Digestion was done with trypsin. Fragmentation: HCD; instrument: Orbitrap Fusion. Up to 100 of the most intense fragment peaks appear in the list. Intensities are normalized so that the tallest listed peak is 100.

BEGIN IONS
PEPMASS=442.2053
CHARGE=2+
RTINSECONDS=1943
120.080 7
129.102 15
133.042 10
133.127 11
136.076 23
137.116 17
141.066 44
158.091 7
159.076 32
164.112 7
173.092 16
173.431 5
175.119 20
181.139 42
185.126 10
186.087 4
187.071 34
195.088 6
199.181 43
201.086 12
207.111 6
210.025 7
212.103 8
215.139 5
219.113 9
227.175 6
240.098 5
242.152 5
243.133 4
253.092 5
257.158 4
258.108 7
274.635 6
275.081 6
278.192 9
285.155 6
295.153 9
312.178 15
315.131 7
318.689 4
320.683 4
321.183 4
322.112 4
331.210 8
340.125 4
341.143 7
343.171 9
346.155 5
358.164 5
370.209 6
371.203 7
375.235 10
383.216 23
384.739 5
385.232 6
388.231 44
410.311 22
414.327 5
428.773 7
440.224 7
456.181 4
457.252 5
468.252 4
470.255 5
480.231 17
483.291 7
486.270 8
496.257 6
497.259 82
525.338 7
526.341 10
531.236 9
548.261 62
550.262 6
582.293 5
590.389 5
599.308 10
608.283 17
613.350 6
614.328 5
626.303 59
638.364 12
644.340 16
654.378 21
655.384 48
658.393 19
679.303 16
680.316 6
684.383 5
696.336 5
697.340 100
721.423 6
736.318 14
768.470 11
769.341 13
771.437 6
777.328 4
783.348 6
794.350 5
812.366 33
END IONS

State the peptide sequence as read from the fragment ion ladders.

From precursor m/z 442.2053 and charge 2+, the neutral mass comes to 882.396 Da.

y ladder as read from the C-terminus, with water plus a proton (19.018) as the base:
y1 181.139: +162.121 = R(+6.02)
y2 312.178: +131.039 = M
y3 383.216: +71.038 = A
y4 497.259: +114.043 = N
y5 626.303: +129.044 = E
y6 697.340: +71.037 = A
y7 812.366: +115.026 = D
Final y -> MH+: 71.04 = A

Start at 1.007 (a proton) and follow the b series from the N-terminus:
b? 187.071: +186.064 = possibly W, or A + D, or E + G
b? 258.108: +71.037 = A

Peptide match ADAENAMR[Label:13C(6)]; calc. mass 882.396 Da.

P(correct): 99%
Peaks accounted for: 159.08 a2, 164.11 y1-NH3, 181.14 y1, 187.07 b2, 240.10 b3-H2O, 258.11 b3, 295.15 y2-NH3, 312.18 y2, 315.13 int AEN, 383.22 y3, 480.23 y4-NH3, 497.26 y4, 626.30 y5, 680.32 y6-NH3, 697.34 y6, 794.35 y7-H2O, 812.37 y7